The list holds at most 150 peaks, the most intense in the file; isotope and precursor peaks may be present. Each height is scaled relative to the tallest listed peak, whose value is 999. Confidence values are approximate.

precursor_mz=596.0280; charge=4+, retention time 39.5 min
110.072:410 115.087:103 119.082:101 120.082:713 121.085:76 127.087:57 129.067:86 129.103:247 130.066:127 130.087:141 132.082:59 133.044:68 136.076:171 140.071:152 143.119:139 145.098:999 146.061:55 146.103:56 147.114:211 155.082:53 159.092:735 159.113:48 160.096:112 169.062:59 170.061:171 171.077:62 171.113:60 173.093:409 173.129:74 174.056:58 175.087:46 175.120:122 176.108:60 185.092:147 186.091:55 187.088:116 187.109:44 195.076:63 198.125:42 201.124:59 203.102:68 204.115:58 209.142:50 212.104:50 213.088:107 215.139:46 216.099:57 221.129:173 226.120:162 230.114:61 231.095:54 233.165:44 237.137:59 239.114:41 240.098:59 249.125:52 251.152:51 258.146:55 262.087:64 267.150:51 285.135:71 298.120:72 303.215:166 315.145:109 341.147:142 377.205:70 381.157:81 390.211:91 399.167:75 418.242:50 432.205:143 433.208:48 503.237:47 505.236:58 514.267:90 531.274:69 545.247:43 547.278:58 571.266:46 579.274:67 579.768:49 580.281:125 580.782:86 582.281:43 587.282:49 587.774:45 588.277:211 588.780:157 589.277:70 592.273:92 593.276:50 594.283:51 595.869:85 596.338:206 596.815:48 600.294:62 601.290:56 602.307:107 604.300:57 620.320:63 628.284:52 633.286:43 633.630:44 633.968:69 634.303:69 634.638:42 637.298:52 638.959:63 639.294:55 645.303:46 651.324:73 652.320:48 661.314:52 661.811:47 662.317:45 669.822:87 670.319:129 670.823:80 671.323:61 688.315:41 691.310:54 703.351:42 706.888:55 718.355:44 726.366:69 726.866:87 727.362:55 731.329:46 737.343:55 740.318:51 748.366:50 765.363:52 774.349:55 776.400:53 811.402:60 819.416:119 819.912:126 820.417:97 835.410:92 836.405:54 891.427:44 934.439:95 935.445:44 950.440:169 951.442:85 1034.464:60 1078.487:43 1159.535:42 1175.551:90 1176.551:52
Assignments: 110.072 = imm(H), 120.082 = imm(F), 121.085 = imm(F) isotope, 129.103 = y_1-H2O+, 130.087 = y_1-NH3+, 133.044 = imm(C(cam)), 145.098 = a_2+, 146.103 = a_2+ isotope, 147.114 = y_1+, 155.082 = b_2-H2O+, 159.092 = imm(W), 160.096 = imm(W) isotope, 173.093 = b_2+, 198.125 = PQ-CO internal, 209.142 = HV-CO internal, 212.104 = NP internal, 216.099 = SQ internal, 226.120 = PQ internal, 230.114 = TQ internal, 237.137 = HV internal, 262.087 = C(cam)T internal, 285.135 = FH internal, 303.215 = y_2+, 341.147 = PQD internal, 418.242 = y_3+, 432.205 = b_7++, 531.274 = FFHV internal, 579.274 = y_9-H2O++, 579.768 = y_9-NH3++, 588.277 = y_9++, 588.780 = y_9++ isotope, 589.277 = y_9++ 2nd isotope, 602.307 = y_4-H2O+, 604.300 = b_5+, 620.320 = y_4+, 638.959 = y_15+++, 639.294 = y_15+++ isotope, 645.303 = y_10++, 703.351 = b_6+, 748.366 = y_5+, 835.410 = y_6+, 836.405 = y_6+ isotope, 950.440 = y_7+, 951.442 = y_7+ isotope, 1078.487 = y_8+, 1175.551 = y_9+, 1176.551 = y_9+ isotope
Assignment: TAFFHVC(cam)TQNPQDSQW(ox)DRK
Confidence: 90%
Other candidates: none in contention
Modified residues: carbamidomethylation on C7 and oxidation on W16; Formula: C103H149N31O33S; Precursor mass error: +7.3 ppm; Share of listed intensity explained: 49%; Cleavages seen: 15 of 18; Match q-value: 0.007; Order not shown by the fragments: T1-A2, T8-Q9

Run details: Source organism: Homo sapiens. The protease used was trypsin. MS/MS on Q Exactive, fragmentation by HCD.